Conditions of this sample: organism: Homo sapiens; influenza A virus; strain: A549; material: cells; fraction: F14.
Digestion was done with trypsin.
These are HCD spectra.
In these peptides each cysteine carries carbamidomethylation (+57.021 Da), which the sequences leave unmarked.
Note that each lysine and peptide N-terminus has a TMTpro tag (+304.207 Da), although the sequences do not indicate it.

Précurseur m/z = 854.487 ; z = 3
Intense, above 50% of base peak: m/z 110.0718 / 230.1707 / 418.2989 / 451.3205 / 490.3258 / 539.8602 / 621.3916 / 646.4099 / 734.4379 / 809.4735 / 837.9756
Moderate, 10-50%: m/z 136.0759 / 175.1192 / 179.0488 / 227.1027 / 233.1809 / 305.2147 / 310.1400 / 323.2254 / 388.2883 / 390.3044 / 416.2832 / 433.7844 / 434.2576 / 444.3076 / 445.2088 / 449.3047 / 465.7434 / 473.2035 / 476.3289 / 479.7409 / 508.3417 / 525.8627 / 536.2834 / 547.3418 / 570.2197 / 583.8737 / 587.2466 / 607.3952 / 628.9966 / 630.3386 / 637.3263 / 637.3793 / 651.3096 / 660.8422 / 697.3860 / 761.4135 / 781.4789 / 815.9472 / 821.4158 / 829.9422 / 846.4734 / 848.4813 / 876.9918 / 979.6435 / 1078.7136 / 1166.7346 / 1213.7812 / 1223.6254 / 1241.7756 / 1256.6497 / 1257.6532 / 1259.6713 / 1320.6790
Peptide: KELVYPPDYNPEGK
Posterior probability: 0.98
Formula: C100[13C]21H188N20[15N]6O33 | Protein: X-ray repair cross-complementing protein 6 (XRCC6, P12956) | Neutral mass: 2560.439 Da | Peptide ends: one end was not made by the enzyme | Order not fixed by the main ion series: K1-E2, P7-Y9
Ion assignments: Imm-Y 136.0759 | cleaved tag 305.2147 | internal PPD 310.1400 | b2(2+) 433.7844 | y1 451.3205 | internal YPPD 473.2035 | b3(2+) 490.3258 | y2 508.3417 | b4(2+) 539.8602 | internal PPDYN 587.2466 | b5(2+) 621.3916 | y3 637.3793 | y9(2+) 660.8422 | y4 734.4379 | y5 848.4813 | b3 979.6435 | b4 1078.7136 | a5 1213.7812 | y8 1223.6254 | b5 1241.7756 | y9 1320.6790